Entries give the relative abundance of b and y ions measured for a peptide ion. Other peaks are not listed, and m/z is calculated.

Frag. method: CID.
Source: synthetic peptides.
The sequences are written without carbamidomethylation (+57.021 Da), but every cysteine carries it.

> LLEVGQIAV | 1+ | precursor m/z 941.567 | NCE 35
356.218, 20 = b3;
430.266, 20 = y4;
455.286, 50 = b4;
487.287, 30 = y5;
512.308, 30 = b5;
586.356, 130 = y6;
640.366, 260 = b6;
715.398, 70 = y7;
753.451, 1000 = b7;
824.488, 740 = b8

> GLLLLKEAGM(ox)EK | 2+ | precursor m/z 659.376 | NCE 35
276.155, 50 = y2;
284.197, 510 = b3;
340.650, 20 = y6++;
397.281, 500 = b4;
404.697, 20 = y7++;
423.191, 60 = y3;
461.239, 50 = y8++;
480.212, 240 = y4;
510.365, 340 = b5;
517.781, 290 = y9++;
521.802, 10 = b10++;
551.249, 400 = y5;
574.323, 290 = y10++;
586.323, 20 = b11++;
630.865, 70 = y11++;
638.460, 10 = b6;
680.292, 710 = y6;
767.503, 250 = b7;
808.387, 1000 = y7;
838.540, 200 = b8;
895.561, 50 = b9;
921.471, 720 = y8;
1034.555, 240 = y9;
1042.597, 40 = b10;
1147.639, 50 = y10;
1171.639, 90 = b11

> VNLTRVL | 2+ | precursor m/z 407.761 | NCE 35
132.102, 60 = y1;
214.119, 620 = b2;
231.170, 40 = y2;
244.663, 10 = y4++;
292.679, 20 = b5++;
301.205, 40 = y5++;
327.203, 340 = b3;
342.214, 190 = b6++;
358.227, 60 = y6++;
387.271, 160 = y3;
428.250, 40 = b4;
488.319, 610 = y4;
584.352, 70 = b5;
601.403, 1000 = y5;
683.420, 160 = b6;
715.446, 120 = y6

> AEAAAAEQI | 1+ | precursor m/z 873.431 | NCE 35
272.124, 20 = b3;
343.161, 60 = b4;
389.203, 30 = y3;
414.198, 100 = b5;
460.240, 50 = y4;
485.235, 240 = b6;
531.277, 80 = y5;
602.314, 80 = y6;
614.278, 790 = b7;
673.352, 100 = y7;
742.337, 1000 = b8